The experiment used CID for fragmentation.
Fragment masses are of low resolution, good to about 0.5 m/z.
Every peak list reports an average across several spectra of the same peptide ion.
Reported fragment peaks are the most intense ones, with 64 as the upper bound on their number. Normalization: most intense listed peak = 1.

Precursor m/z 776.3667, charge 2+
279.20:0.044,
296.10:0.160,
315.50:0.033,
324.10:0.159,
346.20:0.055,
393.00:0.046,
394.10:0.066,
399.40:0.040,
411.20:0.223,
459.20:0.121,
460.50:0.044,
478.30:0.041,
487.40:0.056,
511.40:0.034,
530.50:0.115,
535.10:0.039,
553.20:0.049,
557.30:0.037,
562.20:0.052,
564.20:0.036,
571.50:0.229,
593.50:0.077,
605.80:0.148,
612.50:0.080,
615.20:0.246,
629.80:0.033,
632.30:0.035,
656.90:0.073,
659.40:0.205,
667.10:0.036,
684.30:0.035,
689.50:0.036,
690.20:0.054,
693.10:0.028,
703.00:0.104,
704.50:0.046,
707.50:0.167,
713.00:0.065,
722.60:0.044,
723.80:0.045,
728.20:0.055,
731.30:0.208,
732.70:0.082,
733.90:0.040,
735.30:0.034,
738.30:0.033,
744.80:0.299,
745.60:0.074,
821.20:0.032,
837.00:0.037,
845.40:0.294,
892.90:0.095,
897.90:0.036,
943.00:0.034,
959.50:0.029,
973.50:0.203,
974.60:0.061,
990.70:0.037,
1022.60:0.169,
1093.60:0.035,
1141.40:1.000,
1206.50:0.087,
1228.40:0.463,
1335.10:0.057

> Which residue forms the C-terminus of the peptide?
K (lysine).

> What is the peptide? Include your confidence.
* C(cam)YSPAQWEALQAK	99%

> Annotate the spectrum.
296.10 a2 | 324.10 b2 | 346.20 y3 | 393.00 b3-H2O | 411.20 b3 | 459.20 y4 | 487.40 y8++ | 530.50 y5 | 571.50 y10++ | 605.80 y11-H2O++ | 615.20 y11++ | 659.40 y6 | 690.20 b6-NH3 | 707.50 b6 | 845.40 y7 | 973.50 y8 | 974.60 y8 iso1 | 1022.60 b8 | 1093.60 b9 | 1141.40 y10 | 1206.50 b10 | 1228.40 y11

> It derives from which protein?
Uncharacterized bolA-like protein C8C9.11 (SPAC8C9.11, O14280), residues 72 to 84.

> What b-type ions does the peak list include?
b2, b3, b6, b8, b9 and b10.